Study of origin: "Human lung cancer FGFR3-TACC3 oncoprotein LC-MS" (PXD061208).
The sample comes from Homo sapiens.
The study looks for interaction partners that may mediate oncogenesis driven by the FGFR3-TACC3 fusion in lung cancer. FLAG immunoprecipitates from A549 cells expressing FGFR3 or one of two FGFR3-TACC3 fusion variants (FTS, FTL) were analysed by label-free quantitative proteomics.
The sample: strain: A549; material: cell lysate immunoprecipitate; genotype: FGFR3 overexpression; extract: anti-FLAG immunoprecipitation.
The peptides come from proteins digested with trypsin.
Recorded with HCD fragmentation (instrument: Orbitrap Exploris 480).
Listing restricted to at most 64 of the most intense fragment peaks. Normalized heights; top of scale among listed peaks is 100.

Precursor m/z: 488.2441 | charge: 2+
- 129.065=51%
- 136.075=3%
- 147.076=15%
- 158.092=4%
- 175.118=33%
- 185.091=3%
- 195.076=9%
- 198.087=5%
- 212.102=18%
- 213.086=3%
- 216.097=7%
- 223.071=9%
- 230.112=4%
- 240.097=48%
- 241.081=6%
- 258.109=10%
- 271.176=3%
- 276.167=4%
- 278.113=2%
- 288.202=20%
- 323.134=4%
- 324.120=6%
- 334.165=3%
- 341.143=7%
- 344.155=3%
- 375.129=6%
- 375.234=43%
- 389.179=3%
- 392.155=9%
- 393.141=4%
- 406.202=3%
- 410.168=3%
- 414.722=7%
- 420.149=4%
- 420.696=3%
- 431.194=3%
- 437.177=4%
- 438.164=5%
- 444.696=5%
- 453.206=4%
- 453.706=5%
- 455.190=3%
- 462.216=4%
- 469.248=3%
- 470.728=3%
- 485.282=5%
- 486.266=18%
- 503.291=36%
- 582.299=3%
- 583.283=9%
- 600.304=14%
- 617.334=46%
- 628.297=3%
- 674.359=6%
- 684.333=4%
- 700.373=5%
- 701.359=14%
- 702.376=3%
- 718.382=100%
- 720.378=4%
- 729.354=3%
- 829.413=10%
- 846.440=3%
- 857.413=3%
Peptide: EQTNQSLR
Certainty: 99%
Mods: none; Calculated mass: 974.4781 Da; Precursor mass error: -4.6 ppm; Matched intensity: 66%; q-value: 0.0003; From protein: G patch domain-containing protein 4 (GPATCH4, Q5T3I0); Taxon: Homo sapiens; Precursor neutral mass: 974.474 Da
Annotated peaks: 175.118 (y1) | 288.202 (y2) | 375.234 (y3) | 503.291 (y4) | 617.334 (y5) | 718.382 (y6) | 846.440 (y7) | 258.109 (b2) | 158.092 (y1-NH3) | 271.176 (y2-NH3) | 485.282 (y4-H2O) | 486.266 (y4-NH3) | 600.304 (y5-NH3) | 700.373 (y6-H2O) | 701.359 (y6-NH3) | 829.413 (y7-NH3) | 414.722 (y7-H2O^2) | 240.097 (b2-H2O) | 241.081 (b2-NH3) | 341.143 (b3-H2O) | 455.190 (b4-H2O) | 230.112 (a2) | 198.087 (internal TN-H2O) | 216.097 (internal TN) | 344.155 (internal QTN)